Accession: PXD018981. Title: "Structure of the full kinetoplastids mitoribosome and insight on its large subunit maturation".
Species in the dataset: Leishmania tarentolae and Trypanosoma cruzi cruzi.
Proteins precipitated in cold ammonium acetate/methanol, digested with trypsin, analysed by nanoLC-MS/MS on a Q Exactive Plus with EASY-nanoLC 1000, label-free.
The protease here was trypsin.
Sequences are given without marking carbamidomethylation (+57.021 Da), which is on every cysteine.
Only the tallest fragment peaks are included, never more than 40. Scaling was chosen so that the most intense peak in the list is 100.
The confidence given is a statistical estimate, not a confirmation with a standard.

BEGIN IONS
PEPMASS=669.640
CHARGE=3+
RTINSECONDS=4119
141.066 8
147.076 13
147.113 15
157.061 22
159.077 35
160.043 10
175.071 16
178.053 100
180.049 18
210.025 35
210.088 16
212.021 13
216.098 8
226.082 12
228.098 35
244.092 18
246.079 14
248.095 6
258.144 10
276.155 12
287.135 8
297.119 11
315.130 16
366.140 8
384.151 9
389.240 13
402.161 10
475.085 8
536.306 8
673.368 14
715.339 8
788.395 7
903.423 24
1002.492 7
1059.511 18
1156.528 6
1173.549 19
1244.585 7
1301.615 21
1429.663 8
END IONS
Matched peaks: 147.113 (y1 +K), 276.155 (y2 +E), 389.240 (y3 +L), 536.306 (y4 +F), 673.368 (y5 +H), 788.395 (y6 +D), 903.423 (y7 +D), 1002.492 (y8 +V), 1059.511 (y9 +G), 1173.549 (y10 +N), 1244.585 (y11 +A), 1301.615 (y12 +G), 1429.663 (y14 +GA), 715.339 (y14^2+), 159.077 (b2 +AS), 258.144 (y2-H2O), 1156.528 (y10-NH3), 141.066 (b2-H2O), 228.098 (b3-H2O), 315.130 (b4-H2O), 402.161 (b5-H2O), 147.076 (int. SS-CO), 157.061 (int. SS-H2O), 175.071 (int. SS), 216.098 (int. SAG), 287.135 (int. SAGA)
Sequence: ASSSSSAGAGANGVDDHFLEK (0.99)
Modified residues: none
Molecular formula: C82H127N25O34
Calculated monoisotopic mass: 2005.8977 Da
Matched intensity: 57%
Bond coverage: 14 of 20
Observed mass: 2005.898 Da